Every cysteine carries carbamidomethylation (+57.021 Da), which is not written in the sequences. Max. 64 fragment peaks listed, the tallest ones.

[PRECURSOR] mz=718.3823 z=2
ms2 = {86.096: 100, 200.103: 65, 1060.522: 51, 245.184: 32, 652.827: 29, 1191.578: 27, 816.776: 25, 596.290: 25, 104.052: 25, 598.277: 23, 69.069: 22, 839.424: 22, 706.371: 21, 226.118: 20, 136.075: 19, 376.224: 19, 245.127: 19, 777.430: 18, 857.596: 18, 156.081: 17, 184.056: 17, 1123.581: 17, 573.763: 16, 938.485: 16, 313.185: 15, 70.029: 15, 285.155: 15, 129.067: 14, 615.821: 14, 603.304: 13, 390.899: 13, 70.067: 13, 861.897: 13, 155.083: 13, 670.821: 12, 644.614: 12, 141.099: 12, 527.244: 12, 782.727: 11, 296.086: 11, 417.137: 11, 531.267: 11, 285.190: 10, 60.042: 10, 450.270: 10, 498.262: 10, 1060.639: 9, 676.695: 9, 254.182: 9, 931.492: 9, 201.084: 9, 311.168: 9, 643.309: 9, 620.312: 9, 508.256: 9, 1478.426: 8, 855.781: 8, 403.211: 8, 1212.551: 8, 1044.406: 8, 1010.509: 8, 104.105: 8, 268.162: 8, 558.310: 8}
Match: GAALNAVQIAEMLL + a sodium ion in place of a proton (+21.982 Da) (site open)
Estimated confidence: very likely
Not ruled out: none
Protein: aspartate-semialdehyde dehydrogenase (L484_005522, W9R0S2)
Position in protein: 363-376
Peaks accounted for:
86.096	immonium L/I
104.052	immonium M
129.067	b2
200.103	b3
245.184	y2
285.155	int(NAV)
285.190	a4
313.185	b4
376.224	y3
498.262	b6
527.244	y4
598.277	y5
839.424	y7
938.485	y8
1060.522	b11
1123.581	y10
1191.578	b12

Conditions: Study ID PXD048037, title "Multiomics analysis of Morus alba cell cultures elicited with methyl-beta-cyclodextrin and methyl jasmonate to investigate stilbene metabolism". The material is from Morus alba. Protein cleavage by trypsin. Fragmentation by CID; spectra measured on 6550 iFunnel Q-TOF LC/MS.